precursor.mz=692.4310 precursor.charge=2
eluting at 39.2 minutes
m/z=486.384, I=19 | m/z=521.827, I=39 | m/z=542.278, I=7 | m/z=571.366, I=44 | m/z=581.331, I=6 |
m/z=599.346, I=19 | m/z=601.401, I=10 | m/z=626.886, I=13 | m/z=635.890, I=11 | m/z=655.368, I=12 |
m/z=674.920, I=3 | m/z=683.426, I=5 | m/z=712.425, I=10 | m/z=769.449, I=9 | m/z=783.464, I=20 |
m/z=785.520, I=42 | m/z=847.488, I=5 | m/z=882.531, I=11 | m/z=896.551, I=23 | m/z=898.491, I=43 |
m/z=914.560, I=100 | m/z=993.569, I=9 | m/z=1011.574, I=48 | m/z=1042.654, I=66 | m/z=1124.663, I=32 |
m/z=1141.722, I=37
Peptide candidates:
- LEVKEIADILLK - very strong, 99%
PTMs: none
Calculated mass: 1382.8385 Da
Share of listed intensity explained: 90%
Order not shown by the fragments: L11-K12
What each peak is:
ion	m/z
y8	914.560
y9	1042.654
b9	1011.574
y10^2	571.366
b8	898.491
y7	785.520
y9^2	521.827
y10	1141.722
b10	1124.663
y8-H2O	896.551
b7	783.464
b5	599.346
y11-H2O^2	626.886
y11^2	635.890
b6	712.425
y5	601.401
b9-H2O	993.569
b5-H2O	581.331
precursor-H2O^2	683.426

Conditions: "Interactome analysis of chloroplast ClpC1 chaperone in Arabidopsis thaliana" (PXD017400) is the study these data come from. The sample originates from Arabidopsis thaliana. Enzyme: trypsin. The instrument used was Q Exactive.